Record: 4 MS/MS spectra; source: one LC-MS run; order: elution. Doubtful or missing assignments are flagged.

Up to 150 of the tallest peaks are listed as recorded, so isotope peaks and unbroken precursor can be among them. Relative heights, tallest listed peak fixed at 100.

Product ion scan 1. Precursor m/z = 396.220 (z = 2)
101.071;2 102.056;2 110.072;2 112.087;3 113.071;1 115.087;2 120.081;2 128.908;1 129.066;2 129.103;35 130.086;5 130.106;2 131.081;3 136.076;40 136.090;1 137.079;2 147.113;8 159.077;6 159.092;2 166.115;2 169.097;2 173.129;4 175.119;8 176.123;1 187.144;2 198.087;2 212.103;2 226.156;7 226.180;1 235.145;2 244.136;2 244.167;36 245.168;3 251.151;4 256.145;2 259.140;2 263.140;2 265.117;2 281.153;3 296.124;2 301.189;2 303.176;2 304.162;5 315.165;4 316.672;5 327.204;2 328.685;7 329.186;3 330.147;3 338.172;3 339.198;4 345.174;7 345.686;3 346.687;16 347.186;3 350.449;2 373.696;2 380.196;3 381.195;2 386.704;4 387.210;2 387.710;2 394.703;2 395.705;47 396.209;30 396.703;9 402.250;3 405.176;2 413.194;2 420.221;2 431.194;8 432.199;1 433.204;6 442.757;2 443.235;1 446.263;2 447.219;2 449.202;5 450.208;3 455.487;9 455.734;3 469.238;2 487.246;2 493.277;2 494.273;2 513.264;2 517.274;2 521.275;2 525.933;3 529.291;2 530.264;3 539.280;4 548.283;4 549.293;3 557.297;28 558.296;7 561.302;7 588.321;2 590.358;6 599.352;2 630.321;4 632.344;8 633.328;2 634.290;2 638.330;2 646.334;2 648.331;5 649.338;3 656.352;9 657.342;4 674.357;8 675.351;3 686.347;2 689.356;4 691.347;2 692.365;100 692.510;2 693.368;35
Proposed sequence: VYT(-h2o)TTPK - 0.70; or VYTTT(-h2o)PK - 0.15; or other - 0.15
From protein: Small ribosomal subunit protein uS12 (rpsL, A0A8S0XAM9)
Fragment assignments under the best match:
mz,ion
147.113,y1
244.167,y2
446.263,y4
692.365,y6
346.687,y6 2+
263.140,b2
129.103,y1-H2O
130.086,y1-NH3
226.156,y2-H2O
327.204,y3-H2O
674.357,y6-H2O
338.172,y6-NH3 2+
530.264,b5-H2O
235.145,a2
136.076,Imm-Y
130.106,y1-H2O 13C
137.079,Imm-Y 13C
245.168,y2 13C
347.186,y6 2+ 13C
693.368,y6 13C

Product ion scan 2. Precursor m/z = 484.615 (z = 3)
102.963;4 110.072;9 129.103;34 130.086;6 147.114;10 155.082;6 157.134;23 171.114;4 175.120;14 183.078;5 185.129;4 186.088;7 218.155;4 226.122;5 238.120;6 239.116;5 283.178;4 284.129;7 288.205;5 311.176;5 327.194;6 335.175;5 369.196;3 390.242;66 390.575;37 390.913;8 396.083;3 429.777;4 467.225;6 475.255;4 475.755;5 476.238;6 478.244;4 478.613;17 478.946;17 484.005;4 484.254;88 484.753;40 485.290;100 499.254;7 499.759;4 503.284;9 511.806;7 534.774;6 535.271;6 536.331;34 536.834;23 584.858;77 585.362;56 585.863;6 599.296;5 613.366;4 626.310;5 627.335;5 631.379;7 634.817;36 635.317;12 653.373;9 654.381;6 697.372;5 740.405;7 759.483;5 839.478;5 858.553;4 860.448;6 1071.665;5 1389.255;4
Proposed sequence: (pyro)-EATPGGVVKKGEVAK - 0.70; or other - 0.30
Fragment assignments:
mz,ion
147.114,y1
218.155,y2
503.284,y5
631.379,y6
759.483,y7
858.553,y8
429.777,y8 2+
1071.665,y11
536.331,y11 2+
584.858,y12 2+
390.242,y12 3+
183.078,b2
284.129,b3
653.373,b14 2+
129.103,y1-H2O
130.086,y1-NH3
613.366,y6-H2O
155.082,a2
478.613,parent-H2O 3+
478.946,parent-NH3 3+
171.114,internal VA
311.176,internal PGGV
390.575,y12 3+ 13C
390.913,y12 3+ 13C2
536.834,y11 2+ 13C
585.362,y12 2+ 13C
585.863,y12 2+ 13C2

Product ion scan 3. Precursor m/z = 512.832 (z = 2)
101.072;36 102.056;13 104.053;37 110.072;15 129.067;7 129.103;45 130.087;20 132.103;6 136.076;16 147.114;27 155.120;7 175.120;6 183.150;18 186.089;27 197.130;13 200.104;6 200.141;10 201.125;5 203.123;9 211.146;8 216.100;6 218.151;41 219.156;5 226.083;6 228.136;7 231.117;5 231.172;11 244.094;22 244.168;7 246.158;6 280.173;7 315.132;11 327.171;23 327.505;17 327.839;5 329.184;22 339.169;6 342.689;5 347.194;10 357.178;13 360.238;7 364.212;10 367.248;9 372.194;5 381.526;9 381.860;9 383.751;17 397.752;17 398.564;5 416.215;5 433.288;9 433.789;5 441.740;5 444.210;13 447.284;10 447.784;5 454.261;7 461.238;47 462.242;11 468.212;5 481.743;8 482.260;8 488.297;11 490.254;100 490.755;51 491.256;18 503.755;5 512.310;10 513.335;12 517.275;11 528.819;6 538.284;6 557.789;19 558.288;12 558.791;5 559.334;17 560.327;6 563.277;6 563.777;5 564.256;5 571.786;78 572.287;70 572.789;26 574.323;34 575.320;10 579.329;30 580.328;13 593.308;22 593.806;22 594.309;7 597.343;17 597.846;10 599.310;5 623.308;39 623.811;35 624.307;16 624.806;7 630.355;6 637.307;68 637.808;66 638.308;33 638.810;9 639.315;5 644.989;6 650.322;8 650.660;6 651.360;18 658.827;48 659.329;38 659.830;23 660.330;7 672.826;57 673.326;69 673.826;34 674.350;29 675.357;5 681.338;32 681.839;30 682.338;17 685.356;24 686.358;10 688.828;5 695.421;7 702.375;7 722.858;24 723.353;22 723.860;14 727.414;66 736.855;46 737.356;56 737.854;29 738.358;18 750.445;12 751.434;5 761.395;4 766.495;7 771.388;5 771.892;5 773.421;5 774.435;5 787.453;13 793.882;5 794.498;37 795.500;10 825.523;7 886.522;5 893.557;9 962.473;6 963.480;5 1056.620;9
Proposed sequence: unknown

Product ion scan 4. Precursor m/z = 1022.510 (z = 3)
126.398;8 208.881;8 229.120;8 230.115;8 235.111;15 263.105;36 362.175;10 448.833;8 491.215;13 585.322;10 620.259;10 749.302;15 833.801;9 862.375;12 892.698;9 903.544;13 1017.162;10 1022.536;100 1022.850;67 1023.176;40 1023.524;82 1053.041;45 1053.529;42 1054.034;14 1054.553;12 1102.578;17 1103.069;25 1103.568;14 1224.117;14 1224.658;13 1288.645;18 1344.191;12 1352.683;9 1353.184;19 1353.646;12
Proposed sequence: DFVEEEIVPLASVTDETHEFPLASIQK plus a sodium ion in place of a proton (+21.982 Da), site not determined - 0.40; or other - 0.60
Fragment assignments:
mz,ion
903.544,y8
1054.553,y9
1053.041,y19 2+
1102.578,y20 2+
1352.683,y24 2+
263.105,b2
362.175,b3
491.215,b4
620.259,b5
749.302,b6
862.375,b7
1344.191,y24-NH3 2+
235.111,a2
229.120,internal VE
1353.184,y24 2+ 13C

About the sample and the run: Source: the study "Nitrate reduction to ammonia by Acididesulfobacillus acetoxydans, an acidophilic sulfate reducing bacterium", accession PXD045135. The biological source of the sample is Acididesulfobacillus acetoxydans. Sample conditions: strain: DSM 29876; material: cells; medium: anoxic basal medium with glycerol and yeast extract; time: mid-exponential phase; treatment: nitrate as electron acceptor (20 mM nitrate). Digest: trypsin. Peptides were fragmented with HCD and the spectra were recorded on Orbitrap Exploris 480.